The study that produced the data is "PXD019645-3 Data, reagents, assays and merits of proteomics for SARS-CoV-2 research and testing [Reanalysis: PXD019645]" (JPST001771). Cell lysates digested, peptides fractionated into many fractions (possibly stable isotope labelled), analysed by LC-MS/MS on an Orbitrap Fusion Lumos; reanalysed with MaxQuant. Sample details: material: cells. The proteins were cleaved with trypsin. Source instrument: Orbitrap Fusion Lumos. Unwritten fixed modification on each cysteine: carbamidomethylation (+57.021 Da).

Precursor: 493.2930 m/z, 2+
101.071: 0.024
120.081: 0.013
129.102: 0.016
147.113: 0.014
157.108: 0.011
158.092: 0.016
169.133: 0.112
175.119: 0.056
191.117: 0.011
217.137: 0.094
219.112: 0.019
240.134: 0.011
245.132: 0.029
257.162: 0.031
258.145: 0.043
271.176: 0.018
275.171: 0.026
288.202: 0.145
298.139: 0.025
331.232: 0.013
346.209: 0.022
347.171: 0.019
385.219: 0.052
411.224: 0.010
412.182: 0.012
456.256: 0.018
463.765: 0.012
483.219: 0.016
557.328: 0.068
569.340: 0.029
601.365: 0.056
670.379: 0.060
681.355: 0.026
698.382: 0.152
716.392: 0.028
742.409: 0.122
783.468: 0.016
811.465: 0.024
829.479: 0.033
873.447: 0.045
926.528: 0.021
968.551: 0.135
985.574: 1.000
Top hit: RLDALELR (secure)
Formula: C42H76N14O13; Monoisotopic mass: 984.5716 Da; Error: -0.2 ppm; Matched intensity: 62%; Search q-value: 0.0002; Observed mass: 984.571 Da; Order not fixed by the main ion series: none
Matched peaks:
157.108	y1-H2O
158.092	y1-NH3
175.119	y1
271.176	y2-NH3
288.202	y2
385.219	b3
456.256	b4
569.340	b5
601.365	y5
681.355	b6-NH3
698.382	b6
716.392	y6
783.468	a7
811.465	b7
829.479	y7
985.574	p